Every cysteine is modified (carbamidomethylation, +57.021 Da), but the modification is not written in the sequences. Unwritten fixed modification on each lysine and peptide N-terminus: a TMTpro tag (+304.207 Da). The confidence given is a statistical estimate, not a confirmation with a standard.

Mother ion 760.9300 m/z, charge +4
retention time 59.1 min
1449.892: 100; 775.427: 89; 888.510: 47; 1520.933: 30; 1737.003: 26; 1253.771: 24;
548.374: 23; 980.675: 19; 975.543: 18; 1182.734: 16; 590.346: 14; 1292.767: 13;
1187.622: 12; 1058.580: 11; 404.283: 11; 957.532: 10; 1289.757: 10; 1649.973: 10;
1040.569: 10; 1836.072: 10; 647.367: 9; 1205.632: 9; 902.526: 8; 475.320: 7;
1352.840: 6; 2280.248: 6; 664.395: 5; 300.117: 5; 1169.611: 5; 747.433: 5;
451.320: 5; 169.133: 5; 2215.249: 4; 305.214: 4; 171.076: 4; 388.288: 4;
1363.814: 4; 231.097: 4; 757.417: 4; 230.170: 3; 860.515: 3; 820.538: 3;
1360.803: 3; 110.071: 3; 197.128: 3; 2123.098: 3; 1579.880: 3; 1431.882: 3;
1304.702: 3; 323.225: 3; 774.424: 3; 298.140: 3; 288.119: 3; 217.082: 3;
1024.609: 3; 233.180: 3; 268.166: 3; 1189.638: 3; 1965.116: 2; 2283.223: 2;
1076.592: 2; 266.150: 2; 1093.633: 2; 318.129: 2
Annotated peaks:
m/z 451.320: y1+ +K
m/z 548.374: y2+ +P
m/z 980.675: y3+ +K
m/z 1182.734: y5+ +SD
m/z 1253.771: y6+ +A
m/z 1352.840: y7+ +V
m/z 1449.892: y8+ +P
m/z 1520.933: y9+ +A
m/z 1649.973: y10+ +E
m/z 1737.003: y11+ +S
m/z 1836.072: y12+ +V
m/z 1965.116: y13+ +E
m/z 404.283: b1+ +V
m/z 475.320: b2+ +A
m/z 590.346: b3+ +D
m/z 647.367: b4+ +G
m/z 775.427: b5+ +Q
m/z 888.510: b6+ +I
m/z 975.543: b7+ +S
m/z 1076.592: b8+ +T
m/z 1205.632: b9+ +E
m/z 1304.702: b10+ +V
m/z 1431.882: y8-H2O+
m/z 757.417: b5-H2O+
m/z 957.532: b7-H2O+
m/z 1058.580: b8-H2O+
m/z 1187.622: b9-H2O+
m/z 747.433: a5+
m/z 860.515: a6+
m/z 169.133: internal PV-CO
m/z 197.128: internal PV
m/z 217.082: internal SE
m/z 231.097: internal TE
m/z 268.166: internal APV
m/z 288.119: internal SEA
m/z 298.140: internal EAP
m/z 300.117: internal STE-H2O
m/z 318.129: internal STE
m/z 902.526: internal PVASDK
m/z 305.214: tag ion
Likeliest peptide: VADGQISTEVSEAPVASDKPK (almost certain)
Mods: only the fixed ones | Precursor error: -0.0 ppm | Bond coverage: 19 of 20 | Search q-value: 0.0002 | Protein: Sodium- and chloride-dependent GABA transporter 1 (Slc6a1, P23978) | Location: 8-28 | Protein's organism: Rattus norvegicus | Order not shown by the fragments: S17-D18

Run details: The specimen is from Rattus norvegicus. The sample: material: hippocampus; time: aged (70 weeks old at start); tmt mix: ethanol gavage and water gavage rats; fraction: 21. The protease here was trypsin. MS used: Q Exactive HF.